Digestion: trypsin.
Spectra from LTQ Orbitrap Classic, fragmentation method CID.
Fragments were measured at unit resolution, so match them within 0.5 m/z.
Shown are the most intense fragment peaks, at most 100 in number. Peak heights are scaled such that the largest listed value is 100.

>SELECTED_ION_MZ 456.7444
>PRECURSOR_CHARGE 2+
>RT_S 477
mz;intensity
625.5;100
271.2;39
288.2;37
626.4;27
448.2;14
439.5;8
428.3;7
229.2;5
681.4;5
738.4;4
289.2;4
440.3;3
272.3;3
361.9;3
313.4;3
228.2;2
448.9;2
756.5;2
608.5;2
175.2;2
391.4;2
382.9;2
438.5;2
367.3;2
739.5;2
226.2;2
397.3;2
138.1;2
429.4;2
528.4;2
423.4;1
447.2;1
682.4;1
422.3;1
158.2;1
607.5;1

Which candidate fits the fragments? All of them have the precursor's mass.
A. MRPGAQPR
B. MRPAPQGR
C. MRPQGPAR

Best fit: B
b and y ion matches: 8 for A, 10 for B and 7 for C.

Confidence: firm
Peaks accounted for: 175.2 = y1; 271.2 = b2-17; 288.2 = b2; 313.4 = y6(2+); 391.4 = y7(2+); 428.3 = a4; 608.5 = y6-17; 625.5 = y6; 626.4 = y6 isotope; 681.4 = b6; 682.4 = b6 isotope; 738.4 = b7; 739.5 = b7 isotope